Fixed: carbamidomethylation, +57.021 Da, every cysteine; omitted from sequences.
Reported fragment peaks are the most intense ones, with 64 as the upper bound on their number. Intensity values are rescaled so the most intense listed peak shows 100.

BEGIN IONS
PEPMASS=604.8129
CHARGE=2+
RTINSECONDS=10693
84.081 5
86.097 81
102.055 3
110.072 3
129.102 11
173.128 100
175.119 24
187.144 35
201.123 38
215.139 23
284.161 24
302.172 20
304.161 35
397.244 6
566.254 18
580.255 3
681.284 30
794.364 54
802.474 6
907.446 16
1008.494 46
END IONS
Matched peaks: y1 +R 175.119, y2 +E 304.161, y4 +FD 566.254, y5 +D 681.284, y6 +L 794.364, y7 +L 907.446, y8 +T 1008.494, b2 +SI 201.123, b3 +T 302.172, b3-H2O 284.161, b4-H2O 397.244, a2 173.128, internal IT-CO 187.144, internal IT 215.139, imm. L/I 86.097, imm. E 102.055
Top hit: SITLLDFDER
Chance of being right: 99%
Chemical formula: C53H85N13O19; Monoisotopic mass: 1207.6085 Da; Error: +2.3 ppm; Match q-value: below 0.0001; Source protein: N(4)-bis(aminopropyl)spermidine synthase C-terminal domain-containing protein (PP_5395, Q88BY9); Position in protein: 82-91; Organism: Pseudomonas putida; Observed mass: 1207.611 Da

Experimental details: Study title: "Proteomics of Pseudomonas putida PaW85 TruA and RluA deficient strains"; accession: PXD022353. The analysed material came from Pseudomonas putida KT2440. Conditions of this sample: strain: PaW85 (KT2440 isogenic); material: whole cells; genotype: wild type; medium: M9 glucose + casamino acids; time: mid-log phase. Proteins were cut into peptides with trypsin. Note that the instrument was LTQ Orbitrap XL.